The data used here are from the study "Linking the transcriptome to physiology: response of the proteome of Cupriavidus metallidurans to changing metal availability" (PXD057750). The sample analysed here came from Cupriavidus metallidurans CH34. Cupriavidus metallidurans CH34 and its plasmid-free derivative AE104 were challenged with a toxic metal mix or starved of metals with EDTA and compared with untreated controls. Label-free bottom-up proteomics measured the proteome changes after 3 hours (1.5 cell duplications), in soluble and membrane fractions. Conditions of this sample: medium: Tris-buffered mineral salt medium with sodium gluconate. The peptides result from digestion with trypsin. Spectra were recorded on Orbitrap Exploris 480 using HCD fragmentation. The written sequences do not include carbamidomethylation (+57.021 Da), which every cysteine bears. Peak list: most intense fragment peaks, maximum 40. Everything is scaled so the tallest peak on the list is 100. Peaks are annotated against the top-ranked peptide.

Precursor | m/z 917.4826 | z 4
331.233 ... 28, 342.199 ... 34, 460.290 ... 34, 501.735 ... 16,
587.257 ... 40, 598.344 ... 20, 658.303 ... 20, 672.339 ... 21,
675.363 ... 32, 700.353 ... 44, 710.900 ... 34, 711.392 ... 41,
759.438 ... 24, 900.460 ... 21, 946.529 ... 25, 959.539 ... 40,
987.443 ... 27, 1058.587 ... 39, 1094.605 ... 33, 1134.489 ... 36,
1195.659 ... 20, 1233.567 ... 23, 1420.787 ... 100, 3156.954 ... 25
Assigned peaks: y4 (460.290); y7 +LAD (759.438); y9 +TV (959.539); y11 +HV (1195.659); y11++ (598.344); y13 +PQ (1420.787); y13++ (710.900); y21++ (1094.605); b9 (987.443); b10 +F (1134.489); b11 +V (1233.567)
Assignment: IEKEDGGEEFVFVAGGILEVQPQHVTVLADTAIR
Confidence in the match: good, 90%
Molecular formula: C164H260N42O53; Theoretical neutral mass: 3665.8941 Da; Precursor error: +2.0 ppm; Share of listed intensity explained: 50%; Bonds covered: 9 of 33; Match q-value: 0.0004; Protein match: ATP synthase epsilon chain (atpC, Q1LHL1); Taxon: Cupriavidus metallidurans; Order not fixed by the main ion series: I1-E9, F12-V13, A14-Q21, P22-Q23, H24-V25, T26-V27, L28-D30, T31-R34